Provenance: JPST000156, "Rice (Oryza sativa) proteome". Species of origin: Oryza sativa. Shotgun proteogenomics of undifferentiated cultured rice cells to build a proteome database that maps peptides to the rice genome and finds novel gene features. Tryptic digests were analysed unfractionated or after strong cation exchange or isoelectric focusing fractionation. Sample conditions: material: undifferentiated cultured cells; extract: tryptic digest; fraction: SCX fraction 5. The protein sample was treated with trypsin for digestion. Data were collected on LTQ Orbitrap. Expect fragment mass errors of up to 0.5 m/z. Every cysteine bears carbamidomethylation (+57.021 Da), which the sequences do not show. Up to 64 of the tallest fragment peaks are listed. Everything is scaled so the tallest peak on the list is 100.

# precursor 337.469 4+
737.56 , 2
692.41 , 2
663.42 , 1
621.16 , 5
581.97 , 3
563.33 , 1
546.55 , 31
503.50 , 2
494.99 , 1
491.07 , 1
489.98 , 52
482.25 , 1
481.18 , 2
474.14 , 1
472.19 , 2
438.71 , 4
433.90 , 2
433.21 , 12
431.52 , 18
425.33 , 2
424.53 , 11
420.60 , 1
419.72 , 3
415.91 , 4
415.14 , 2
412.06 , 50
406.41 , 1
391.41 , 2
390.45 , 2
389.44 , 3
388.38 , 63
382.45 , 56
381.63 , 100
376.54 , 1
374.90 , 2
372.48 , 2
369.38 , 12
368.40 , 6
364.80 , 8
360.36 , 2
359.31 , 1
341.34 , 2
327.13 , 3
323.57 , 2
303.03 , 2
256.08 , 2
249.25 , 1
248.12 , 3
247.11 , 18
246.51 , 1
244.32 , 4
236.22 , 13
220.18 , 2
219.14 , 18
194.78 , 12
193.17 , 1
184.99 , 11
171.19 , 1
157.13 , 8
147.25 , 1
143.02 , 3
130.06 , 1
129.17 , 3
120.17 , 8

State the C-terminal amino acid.
Lysine [K].

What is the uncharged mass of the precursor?
Mass (neutral) 1345.847 Da, computed as (m/z − 1.00728) × 4.

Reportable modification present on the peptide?
The answer is no.

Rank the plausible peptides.
LAALLQHEVKPK [0.99]

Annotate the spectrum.
244.32 (y2), 236.22 (y4^2), 433.21 (y7^2), 489.98 (y8^2), 327.13 (y8^3), 546.55 (y9^2), 364.80 (y9^3), 581.97 (y10^2), 388.38 (y10^3), 412.06 (y11^3), 438.71 (b8^2), 129.17 (y1-H2O), 424.53 (y7-H2O^2), 157.13 (a2), 369.38 (b4 or y6^2)